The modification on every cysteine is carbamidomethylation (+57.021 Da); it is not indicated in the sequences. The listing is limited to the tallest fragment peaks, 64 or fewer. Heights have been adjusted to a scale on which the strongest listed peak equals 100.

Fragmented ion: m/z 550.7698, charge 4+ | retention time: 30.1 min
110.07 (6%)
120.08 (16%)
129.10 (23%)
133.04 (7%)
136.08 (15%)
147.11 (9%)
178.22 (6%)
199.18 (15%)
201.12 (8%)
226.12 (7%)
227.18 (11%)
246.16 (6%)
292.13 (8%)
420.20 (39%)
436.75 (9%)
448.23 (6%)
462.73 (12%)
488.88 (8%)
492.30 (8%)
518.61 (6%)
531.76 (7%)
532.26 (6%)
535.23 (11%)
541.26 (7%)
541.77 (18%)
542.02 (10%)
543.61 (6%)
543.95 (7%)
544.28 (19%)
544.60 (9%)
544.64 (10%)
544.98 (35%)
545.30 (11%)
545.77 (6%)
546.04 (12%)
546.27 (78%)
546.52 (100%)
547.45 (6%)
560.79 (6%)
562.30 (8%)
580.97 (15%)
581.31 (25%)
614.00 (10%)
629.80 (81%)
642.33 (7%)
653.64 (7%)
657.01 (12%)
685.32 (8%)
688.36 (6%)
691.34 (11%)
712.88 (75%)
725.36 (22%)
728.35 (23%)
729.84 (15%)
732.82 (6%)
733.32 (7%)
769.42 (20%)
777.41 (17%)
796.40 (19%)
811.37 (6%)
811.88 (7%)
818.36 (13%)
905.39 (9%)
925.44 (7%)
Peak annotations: 246.16 y2, 535.23 y4, 818.36 y6, 905.39 y7, 629.80 y10 2+, 420.20 y10 3+, 729.84 y12 2+, 811.37 y13 2+, 653.64 y16 3+, 691.34 y17 3+, 685.32 y11-H2O 2+, 448.23 b4-H2O, 562.30 b5-NH3, 725.36 b6-NH3, 796.40 b7-NH3, 925.44 b8-NH3, 462.73 b8-H2O 2+, 546.27 p-H2O 4+, 546.52 p-NH3 4+, 201.12 int(LS), 226.12 int(PQ), 110.07 immonium H, 133.04 immonium C(cam), 136.08 immonium Y, 811.88 y13 2+ isotope
Suggested sequence: QLSHLYAEPQKSPWCEAR
Estimated confidence: 0.99
Formula: C97H146N28O29S
Calculated mass: 2199.0531 Da
Error: -1.4 ppm
Intensity explained: 50%
Backbone bonds with an ion: 9 of 17
Observed mass: 2199.050 Da
Order not fixed by the main ion series: S3-L5, A7-E8, P9-K11, P13-W14, C15-E16, A17-R18

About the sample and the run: Experimental condition: run type: standard. Peptide fragmentation: HCD. The peptides are synthetic standards.